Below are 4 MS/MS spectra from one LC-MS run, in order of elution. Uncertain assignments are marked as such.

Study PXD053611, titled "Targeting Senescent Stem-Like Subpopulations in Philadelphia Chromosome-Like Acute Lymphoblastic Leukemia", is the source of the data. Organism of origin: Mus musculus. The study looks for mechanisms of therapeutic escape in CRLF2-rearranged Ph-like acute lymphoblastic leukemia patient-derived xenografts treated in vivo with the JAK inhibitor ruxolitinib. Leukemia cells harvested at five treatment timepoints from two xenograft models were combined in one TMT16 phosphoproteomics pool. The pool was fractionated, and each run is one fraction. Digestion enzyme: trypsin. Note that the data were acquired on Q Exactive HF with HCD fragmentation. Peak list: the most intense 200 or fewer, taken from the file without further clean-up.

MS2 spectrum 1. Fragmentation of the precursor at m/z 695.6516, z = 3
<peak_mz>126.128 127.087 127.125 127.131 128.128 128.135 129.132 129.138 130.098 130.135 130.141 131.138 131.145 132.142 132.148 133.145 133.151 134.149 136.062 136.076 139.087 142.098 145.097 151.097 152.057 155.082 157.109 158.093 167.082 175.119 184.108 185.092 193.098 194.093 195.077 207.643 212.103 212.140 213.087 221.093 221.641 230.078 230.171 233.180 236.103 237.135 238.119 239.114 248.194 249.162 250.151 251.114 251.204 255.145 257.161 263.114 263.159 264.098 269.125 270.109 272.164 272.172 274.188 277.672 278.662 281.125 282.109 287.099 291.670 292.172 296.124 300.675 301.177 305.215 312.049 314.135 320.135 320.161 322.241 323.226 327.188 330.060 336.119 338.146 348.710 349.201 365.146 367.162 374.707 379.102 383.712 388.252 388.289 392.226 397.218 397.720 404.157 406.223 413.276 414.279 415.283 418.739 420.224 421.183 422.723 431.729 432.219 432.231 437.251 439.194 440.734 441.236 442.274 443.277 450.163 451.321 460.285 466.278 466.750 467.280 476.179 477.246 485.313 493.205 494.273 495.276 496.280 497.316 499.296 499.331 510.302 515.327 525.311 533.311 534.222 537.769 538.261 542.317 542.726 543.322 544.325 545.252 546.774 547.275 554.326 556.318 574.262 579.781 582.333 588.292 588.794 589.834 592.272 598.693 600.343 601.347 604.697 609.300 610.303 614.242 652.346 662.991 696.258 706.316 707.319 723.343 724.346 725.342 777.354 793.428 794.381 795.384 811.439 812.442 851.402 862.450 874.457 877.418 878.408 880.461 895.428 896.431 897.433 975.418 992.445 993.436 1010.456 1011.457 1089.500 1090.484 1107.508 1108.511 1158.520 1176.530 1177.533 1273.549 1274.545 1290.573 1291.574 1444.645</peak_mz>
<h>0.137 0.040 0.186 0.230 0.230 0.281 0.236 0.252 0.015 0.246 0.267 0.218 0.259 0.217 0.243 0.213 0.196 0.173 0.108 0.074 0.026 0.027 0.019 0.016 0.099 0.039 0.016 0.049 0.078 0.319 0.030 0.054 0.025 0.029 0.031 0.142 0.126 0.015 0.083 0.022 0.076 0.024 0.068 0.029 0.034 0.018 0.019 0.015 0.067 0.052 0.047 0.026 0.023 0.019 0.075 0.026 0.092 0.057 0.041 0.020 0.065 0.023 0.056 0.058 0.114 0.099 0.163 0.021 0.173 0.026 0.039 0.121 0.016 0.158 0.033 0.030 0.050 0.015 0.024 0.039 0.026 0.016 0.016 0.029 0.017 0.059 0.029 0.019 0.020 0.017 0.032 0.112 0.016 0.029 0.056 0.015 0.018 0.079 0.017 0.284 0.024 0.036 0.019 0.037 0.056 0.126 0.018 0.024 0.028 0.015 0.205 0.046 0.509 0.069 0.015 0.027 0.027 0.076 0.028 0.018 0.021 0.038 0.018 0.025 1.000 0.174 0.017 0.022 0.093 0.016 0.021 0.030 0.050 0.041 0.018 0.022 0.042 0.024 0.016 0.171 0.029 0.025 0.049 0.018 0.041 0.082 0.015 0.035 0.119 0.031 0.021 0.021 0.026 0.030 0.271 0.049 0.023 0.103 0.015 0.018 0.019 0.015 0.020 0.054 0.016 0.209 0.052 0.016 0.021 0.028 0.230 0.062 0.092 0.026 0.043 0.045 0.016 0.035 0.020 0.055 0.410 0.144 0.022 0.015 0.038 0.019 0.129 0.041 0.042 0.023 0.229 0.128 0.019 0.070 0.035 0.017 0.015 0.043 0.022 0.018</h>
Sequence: unassigned

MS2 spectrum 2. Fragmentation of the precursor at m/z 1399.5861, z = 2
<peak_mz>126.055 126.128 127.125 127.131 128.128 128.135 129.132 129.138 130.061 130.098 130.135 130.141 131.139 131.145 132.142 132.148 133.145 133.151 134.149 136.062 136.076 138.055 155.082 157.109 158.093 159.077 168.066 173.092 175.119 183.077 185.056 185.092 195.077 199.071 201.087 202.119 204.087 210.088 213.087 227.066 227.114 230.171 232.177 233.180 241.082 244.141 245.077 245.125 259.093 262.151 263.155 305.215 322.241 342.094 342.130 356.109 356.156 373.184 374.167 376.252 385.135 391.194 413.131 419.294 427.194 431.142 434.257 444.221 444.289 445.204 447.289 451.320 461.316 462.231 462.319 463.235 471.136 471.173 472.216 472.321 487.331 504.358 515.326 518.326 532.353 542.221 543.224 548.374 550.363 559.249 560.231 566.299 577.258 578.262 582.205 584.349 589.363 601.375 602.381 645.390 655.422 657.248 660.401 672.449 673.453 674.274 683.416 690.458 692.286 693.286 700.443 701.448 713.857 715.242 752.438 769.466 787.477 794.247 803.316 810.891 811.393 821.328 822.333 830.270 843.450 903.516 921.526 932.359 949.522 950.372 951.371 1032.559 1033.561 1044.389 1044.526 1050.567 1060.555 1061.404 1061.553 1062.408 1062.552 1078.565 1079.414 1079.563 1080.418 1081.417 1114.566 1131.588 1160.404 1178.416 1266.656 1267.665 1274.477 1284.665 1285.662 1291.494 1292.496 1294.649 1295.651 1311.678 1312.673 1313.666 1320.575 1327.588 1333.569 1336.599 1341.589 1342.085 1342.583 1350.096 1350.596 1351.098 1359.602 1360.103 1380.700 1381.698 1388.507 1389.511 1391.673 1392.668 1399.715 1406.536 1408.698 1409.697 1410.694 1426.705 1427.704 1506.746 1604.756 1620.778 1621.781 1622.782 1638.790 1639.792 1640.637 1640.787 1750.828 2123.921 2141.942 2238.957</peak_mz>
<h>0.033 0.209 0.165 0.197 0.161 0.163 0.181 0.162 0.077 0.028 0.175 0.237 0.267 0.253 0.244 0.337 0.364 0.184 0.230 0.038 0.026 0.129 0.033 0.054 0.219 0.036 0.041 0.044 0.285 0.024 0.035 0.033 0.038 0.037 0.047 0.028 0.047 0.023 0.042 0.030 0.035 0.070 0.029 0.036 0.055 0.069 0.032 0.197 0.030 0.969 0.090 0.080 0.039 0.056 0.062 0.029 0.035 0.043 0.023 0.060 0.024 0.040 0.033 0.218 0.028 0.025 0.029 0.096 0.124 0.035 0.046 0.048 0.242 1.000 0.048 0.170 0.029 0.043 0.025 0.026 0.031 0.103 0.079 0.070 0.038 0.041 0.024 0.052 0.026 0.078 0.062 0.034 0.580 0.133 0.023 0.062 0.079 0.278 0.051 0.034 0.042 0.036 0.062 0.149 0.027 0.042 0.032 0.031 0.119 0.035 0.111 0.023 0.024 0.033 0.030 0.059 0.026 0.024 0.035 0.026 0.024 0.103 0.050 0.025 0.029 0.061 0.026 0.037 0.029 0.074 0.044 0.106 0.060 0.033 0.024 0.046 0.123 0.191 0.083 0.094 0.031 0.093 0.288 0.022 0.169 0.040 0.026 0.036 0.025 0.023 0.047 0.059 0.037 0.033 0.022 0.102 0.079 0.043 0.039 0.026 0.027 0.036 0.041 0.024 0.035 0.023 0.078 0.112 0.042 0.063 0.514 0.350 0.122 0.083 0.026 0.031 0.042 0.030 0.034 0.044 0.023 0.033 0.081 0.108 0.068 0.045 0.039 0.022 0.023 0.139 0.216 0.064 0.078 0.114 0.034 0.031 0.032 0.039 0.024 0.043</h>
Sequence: [TMTpro]-RAS[Phospho]VC[Carbamidomethyl]AEAYNPDEEEDDAESR with an M+1 precursor (very strong, 99%)
Elemental formula: C103[13C]7H171N30[15N]2O49PS; Calculated monoisotopic mass: 2796.1507 Da; Matched intensity: 73%; Residues whose order the peaks leave open: S3-N10, P11-D12
Explained peaks:
y1 +R 175.12
y2 +S 262.15
y3 +E 391.19
y4 +A 462.23
y5 +D 577.26
y6 +D 692.29
y7 +E 821.33
y8 +E 950.37
y9 +E 1079.41
y11 +PD 1291.49
b1 +[TMTpro]-R 461.32
b2 +A 532.35
y1-H2O 157.11
y1-NH3 158.09
y2-H2O 244.14
y2-NH3 245.13
y3-H2O 373.18
y3-NH3 374.17
y4-H2O 444.22
y4-NH3 445.20
y5-H2O 559.25
y5-NH3 560.23
y6-H2O 674.27
y7-H2O 803.32
y8-H2O 932.36
y9-H2O 1061.40
y11-NH3 1274.48
y12-NH3 1388.51
b2-NH3 515.33
b3-H3PO4 601.38
b4-H3PO4 700.44
b7-H3PO4 1060.56
b8-H3PO4 1131.59
b9-H3PO4 1294.65
b10-H3PO4 1408.70
b12-H3PO4 1620.78
b12-H3PO4^2 810.89
a2 504.36
precursor-H3PO4^2 1350.10
AE-CO internal 173.09
AE-H2O internal 183.08
PD-CO internal 185.09
AE internal 201.09
PD internal 213.09
DE-H2O internal 227.07
EE-H2O internal 241.08
DE internal 245.08
EE internal 259.09
PDE internal 342.13
EDDA internal 431.14
PDEE internal 471.17
PDEEED internal 715.24
Imm-Y 136.08
cleaved tag 305.22
reporter 126.13
reporter 127.13
reporter 127.13
reporter 128.13
reporter 128.14
reporter 129.13
reporter 129.14
reporter 130.14
reporter 130.14
reporter 131.14
reporter 131.15
reporter 132.14
reporter 132.15
reporter 133.15
reporter 133.15
reporter 134.15
y2 13C 263.16
b1 13C 462.32
y4 13C 463.24
y5 13C 578.26
b3-H3PO4 13C 602.38
y6 13C 693.29
b4-H3PO4 13C 701.45
b12-H3PO4^2 13C 811.39
y7 13C 822.33
y8 13C 951.37
b7-H3PO4 13C 1061.55
y9-H2O 13C 1062.41
b7-H3PO4 13C2 1062.55
y9 13C 1080.42
y9 13C2 1081.42
y11 13C 1292.50
b9-H3PO4 13C 1295.65
precursor-H3PO4^2 13C 1350.60
precursor-H3PO4^2 13C2 1351.10
y12-NH3 13C 1389.51
b10-H3PO4 13C 1409.70
b10-H3PO4 13C2 1410.69
b12-H3PO4 13C 1621.78
b12-H3PO4 13C2 1622.78

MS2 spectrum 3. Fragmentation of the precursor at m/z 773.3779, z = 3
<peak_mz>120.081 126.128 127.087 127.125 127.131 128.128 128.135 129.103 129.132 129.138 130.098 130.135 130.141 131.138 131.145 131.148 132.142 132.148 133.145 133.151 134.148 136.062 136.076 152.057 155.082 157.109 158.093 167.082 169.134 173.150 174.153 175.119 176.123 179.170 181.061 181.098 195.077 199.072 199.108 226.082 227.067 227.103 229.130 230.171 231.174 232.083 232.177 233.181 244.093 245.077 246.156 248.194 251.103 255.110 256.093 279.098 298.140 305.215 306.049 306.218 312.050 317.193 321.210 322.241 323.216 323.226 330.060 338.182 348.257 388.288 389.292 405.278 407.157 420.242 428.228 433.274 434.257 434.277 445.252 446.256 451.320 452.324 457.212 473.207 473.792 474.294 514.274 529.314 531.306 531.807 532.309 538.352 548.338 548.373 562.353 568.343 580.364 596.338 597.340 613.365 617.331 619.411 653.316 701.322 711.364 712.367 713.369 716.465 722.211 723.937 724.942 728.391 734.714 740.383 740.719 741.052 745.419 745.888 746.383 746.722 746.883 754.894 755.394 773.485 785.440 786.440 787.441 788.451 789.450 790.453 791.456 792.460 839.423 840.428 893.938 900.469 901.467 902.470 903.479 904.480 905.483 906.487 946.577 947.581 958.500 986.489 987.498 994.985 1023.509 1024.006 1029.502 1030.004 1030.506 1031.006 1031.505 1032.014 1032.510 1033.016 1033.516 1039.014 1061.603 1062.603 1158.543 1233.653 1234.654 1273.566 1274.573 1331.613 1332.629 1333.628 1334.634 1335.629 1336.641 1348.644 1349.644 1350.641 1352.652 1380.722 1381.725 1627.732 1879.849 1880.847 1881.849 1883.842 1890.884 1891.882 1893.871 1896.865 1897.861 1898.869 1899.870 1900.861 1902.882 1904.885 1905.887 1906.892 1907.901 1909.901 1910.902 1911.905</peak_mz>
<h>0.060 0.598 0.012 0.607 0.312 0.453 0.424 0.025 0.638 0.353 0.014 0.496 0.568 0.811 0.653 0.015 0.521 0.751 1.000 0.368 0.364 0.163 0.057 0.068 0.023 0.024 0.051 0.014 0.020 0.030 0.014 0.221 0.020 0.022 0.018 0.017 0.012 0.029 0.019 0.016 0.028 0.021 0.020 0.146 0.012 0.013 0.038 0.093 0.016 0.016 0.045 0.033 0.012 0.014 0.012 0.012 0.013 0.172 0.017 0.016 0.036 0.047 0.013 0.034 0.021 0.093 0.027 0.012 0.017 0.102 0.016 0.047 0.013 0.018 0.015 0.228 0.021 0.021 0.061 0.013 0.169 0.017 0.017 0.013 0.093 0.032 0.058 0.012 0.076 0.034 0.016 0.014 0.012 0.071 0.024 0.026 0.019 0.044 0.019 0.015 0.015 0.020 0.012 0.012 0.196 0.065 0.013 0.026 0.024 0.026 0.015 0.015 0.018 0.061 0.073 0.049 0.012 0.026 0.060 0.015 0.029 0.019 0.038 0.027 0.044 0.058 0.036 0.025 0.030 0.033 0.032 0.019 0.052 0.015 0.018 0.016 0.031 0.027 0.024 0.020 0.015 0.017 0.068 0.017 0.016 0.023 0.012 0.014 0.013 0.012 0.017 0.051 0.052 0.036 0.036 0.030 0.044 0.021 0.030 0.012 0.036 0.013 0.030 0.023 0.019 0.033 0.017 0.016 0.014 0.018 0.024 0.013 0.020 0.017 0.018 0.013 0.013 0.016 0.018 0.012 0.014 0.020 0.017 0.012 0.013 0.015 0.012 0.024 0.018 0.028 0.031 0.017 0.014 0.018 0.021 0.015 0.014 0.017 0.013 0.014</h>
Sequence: [TMTpro]-QYDQFGDDK[TMTpro]S[Phospho]QAAR with an M+1 precursor (very strong, 99%)
Elemental formula: C84[13C]14H152N23[15N]4O35P; Calculated monoisotopic mass: 2316.1033 Da; Matched intensity: 77%; Residues whose order the peaks leave open: G6-D7, K9-S10
Explained peaks:
y1 +R 175.12
y2 +A 246.16
y3 +A 317.19
y4 +Q 445.25
b1 +[TMTpro]-Q 433.27
b2 +Y 596.34
b3 +D 711.36
b4 +Q 839.42
b5 +F 986.49
b7 +GD 1158.54
b8 +D 1273.57
y1-H2O 157.11
y1-NH3 158.09
y2-NH3 229.13
y4-NH3 428.23
y5-H3PO4 514.27
y6-H3PO4 946.58
y6-H3PO4^2 473.79
y7-H3PO4 1061.60
y7-H3PO4^2 531.31
y9-H3PO4 1233.65
y9-H3PO4^2 617.33
y10-H3PO4 1380.72
y11-H3PO4^2 754.89
y13-H3PO4^2 893.94
a1 405.28
a2 568.34
a5 958.50
precursor-H3PO4^3 740.38
DQ internal 244.09
YD-CO internal 251.10
YD internal 279.10
YDQ internal 407.16
DK[TMTpro] internal 548.34
Imm-F 120.08
Imm-Y 136.08
cleaved tag 305.22
reporter 126.13
reporter 127.13
reporter 127.13
reporter 128.13
reporter 128.14
reporter 129.13
reporter 129.14
reporter 130.14
reporter 130.14
reporter 131.14
reporter 131.15
reporter 131.15
reporter 132.14
reporter 132.15
reporter 133.15
reporter 133.15
reporter 134.15
y1 13C 176.12
cleaved tag 13C 306.22
b1 13C 434.28
y4 13C 446.26
y6-H3PO4^2 13C 474.29
y7-H3PO4^2 13C 531.81
y7-H3PO4^2 13C2 532.31
b2 13C 597.34
b3 13C 712.37
b3 13C2 713.37
precursor-H3PO4^3 13C 740.72
precursor-H3PO4^3 13C2 741.05
y11-H3PO4^2 13C 755.39
b4 13C 840.43
y6-H3PO4 13C 947.58
b5 13C 987.50
y7-H3PO4 13C 1062.60
y9-H3PO4 13C 1234.65
b8 13C 1274.57
y10-H3PO4 13C 1381.73

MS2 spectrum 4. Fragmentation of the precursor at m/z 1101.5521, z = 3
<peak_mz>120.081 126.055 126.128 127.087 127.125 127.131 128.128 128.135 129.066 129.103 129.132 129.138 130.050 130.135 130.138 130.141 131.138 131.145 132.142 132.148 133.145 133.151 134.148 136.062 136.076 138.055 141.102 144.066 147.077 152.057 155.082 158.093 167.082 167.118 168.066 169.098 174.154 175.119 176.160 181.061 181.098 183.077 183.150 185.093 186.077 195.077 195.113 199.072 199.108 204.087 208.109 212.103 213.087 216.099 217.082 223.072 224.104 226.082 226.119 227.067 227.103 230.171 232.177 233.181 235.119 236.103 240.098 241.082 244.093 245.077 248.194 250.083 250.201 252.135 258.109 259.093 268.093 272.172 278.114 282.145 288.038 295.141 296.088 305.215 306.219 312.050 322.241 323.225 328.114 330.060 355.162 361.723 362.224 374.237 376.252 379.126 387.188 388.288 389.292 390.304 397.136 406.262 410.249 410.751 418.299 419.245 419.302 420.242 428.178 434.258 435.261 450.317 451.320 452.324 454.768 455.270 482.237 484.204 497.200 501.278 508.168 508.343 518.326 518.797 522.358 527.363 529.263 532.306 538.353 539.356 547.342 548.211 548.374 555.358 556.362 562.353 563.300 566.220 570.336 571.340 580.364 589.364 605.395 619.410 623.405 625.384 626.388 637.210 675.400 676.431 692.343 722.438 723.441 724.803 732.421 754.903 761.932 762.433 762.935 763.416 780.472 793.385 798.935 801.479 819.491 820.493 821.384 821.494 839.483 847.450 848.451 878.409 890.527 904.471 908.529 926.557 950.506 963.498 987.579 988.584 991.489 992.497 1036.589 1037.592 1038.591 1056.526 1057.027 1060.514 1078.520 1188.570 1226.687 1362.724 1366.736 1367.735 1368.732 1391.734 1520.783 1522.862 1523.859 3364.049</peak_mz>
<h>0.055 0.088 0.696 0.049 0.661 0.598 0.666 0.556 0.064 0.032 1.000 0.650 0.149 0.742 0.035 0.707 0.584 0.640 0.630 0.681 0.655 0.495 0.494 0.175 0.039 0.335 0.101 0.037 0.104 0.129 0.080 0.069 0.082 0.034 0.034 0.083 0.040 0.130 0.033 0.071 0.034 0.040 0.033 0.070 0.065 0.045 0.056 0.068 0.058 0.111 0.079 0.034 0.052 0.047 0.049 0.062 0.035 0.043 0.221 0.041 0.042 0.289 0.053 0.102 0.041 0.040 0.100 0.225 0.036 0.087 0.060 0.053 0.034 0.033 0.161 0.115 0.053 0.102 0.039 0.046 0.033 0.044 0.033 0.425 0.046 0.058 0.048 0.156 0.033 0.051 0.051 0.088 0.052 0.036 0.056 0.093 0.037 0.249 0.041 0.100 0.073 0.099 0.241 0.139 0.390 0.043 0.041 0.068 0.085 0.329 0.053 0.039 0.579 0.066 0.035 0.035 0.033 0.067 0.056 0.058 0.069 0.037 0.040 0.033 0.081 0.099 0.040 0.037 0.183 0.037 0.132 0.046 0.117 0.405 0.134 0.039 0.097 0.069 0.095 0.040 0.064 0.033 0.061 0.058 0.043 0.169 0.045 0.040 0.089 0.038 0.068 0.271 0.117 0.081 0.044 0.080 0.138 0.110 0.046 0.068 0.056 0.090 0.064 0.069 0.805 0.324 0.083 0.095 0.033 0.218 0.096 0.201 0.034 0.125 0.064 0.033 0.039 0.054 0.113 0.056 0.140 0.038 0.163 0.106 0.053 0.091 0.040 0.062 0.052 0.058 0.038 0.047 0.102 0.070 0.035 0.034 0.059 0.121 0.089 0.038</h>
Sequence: [TMTpro]-ELQGDGPPSS[Phospho]PTNDPTVK[TMTpro]YETQPR with an M+1 precursor (weak, 55%) or [TMTpro]-ELQGDGPPS[Phospho]SPTNDPTVK[TMTpro]YETQPR with an M+1 precursor (very weak, 20%) or [TMTpro]-ELQGDGPPSSPT[Phospho]NDPTVK[TMTpro]YETQPR with an M+1 precursor (very weak, 10%)
These differ only in where the modification sits.
Explained peaks (top candidate):
y1 +R 175.12
y2 +P 272.17
y4 +TQ 501.28
y6 +YE 793.39
y10 1522.86
y10^2 761.93
b1 +[TMTpro]-E 434.26
b2 +L 547.34
b3 +Q 675.40
b4 +G 732.42
b5 +D 847.45
b6 +G 904.47
y1-NH3 158.09
a1 406.26
Imm-Y 136.08
cleaved tag 305.22
reporter 126.13
reporter 127.13
reporter 127.13
reporter 128.13
reporter 128.14
reporter 129.13
reporter 129.14
reporter 130.14
reporter 130.14
reporter 130.14
reporter 131.14
reporter 131.15
reporter 132.14
reporter 132.15
reporter 133.15
reporter 133.15
reporter 134.15
cleaved tag 13C 306.22
b1 13C 435.26
y10^2 13C 762.43
y10^2 13C2 762.94
b5 13C 848.45
y10 13C 1523.86